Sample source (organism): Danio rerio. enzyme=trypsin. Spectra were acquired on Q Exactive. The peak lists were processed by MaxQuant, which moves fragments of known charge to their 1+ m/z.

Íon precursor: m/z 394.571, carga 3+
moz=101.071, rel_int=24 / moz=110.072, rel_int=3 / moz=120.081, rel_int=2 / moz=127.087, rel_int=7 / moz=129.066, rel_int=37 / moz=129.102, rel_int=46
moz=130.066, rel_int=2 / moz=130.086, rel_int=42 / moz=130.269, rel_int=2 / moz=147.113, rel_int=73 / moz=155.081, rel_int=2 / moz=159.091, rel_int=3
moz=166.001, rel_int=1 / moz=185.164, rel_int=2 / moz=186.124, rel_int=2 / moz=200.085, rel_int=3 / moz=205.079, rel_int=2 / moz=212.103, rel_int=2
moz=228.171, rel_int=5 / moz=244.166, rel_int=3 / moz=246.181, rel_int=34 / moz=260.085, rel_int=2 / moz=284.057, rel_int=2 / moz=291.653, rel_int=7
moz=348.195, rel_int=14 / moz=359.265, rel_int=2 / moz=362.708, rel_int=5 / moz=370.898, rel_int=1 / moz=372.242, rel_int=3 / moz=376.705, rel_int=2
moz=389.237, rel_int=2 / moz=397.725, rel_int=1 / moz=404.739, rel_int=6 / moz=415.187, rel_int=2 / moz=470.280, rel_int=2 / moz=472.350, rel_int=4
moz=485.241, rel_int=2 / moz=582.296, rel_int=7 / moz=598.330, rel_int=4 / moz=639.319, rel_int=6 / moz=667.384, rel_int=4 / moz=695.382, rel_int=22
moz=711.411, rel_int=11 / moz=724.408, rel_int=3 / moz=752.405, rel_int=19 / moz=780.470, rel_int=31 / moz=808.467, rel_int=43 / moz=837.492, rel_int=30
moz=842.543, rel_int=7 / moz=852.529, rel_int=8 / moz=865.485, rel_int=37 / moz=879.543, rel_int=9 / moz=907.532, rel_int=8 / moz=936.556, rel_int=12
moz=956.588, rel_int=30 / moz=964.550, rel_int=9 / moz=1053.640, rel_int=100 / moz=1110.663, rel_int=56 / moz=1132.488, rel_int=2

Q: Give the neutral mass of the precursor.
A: The value is 1180.691 Da, the product of (m/z − 1.00728) and 3.

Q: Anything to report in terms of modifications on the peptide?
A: Negative.

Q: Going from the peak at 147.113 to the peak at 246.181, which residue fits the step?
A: For a gap of 99.068, the match is valine (V), with residue mass 99.068.

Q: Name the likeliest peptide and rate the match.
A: AGPNVRDLIVK (0.99)

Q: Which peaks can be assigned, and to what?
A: 101.071 a2; 127.087 int(GP-CO); 129.066 b2; 129.102 y1-H2O; 130.086 y1-NH3; 147.113 y1; 155.081 int(GP); 212.103 int(PN); 228.171 y2-H2O; 246.181 y2; 359.265 y3; 372.242 y6²⁺; 470.280 y8-NH3²⁺; 472.350 y4; 582.296 int(PNVRD); 695.382 int(PNVRDL); 842.543 y7; 956.588 y8; 1053.640 y9; 1110.663 y10